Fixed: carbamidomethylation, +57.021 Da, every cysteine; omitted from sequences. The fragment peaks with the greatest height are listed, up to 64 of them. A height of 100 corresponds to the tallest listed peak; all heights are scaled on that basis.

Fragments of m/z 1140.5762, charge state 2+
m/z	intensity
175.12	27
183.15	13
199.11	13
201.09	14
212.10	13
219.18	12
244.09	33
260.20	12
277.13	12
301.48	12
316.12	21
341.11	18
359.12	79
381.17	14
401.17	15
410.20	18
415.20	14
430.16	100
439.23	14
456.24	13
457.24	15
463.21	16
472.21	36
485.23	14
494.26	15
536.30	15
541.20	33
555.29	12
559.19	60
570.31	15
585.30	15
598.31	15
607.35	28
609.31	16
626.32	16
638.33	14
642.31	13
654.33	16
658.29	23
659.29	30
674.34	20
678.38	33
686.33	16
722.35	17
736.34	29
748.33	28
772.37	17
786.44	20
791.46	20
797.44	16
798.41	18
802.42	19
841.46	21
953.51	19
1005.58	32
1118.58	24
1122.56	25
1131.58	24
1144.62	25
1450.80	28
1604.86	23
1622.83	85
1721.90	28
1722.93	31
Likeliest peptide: (fo)-SQDAEVGDGTTSVTLLAAEFLK [fairly confident, 90%]
Modified residues: formylation on the N-terminus | Chemical formula: C98H158N24O38 | Bonds covered: 12 of 21 | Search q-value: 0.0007 | Species: Homo sapiens | Precursor neutral mass: 2279.138 Da
Peaks accounted for: 244.09 b2, 260.20 y2, 341.11 b3-H2O, 359.12 b3, 401.17 internal EVGD, 430.16 b4, 536.30 y4, 541.20 b5-H2O, 559.19 b5, 607.35 y5, 678.38 y6, 791.46 y7, 1005.58 y9, 1131.58 prec-H2O 2+, 1450.80 y14, 1604.86 y16-H2O, 1622.83 y16, 1721.90 y17

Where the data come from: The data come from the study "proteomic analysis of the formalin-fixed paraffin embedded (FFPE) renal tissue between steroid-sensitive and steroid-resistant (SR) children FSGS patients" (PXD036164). Organism: Homo sapiens. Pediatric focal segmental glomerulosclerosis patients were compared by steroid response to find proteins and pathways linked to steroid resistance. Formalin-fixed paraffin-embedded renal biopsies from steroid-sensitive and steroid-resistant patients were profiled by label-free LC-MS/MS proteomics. Experimental condition: material: kidney biopsy, formalin-fixed paraffin-embedded; clinical group: focal segmental glomerulosclerosis (children). The digestion used trypsin. For these measurements the instrument was Q Exactive HF and fragmentation was done by HCD.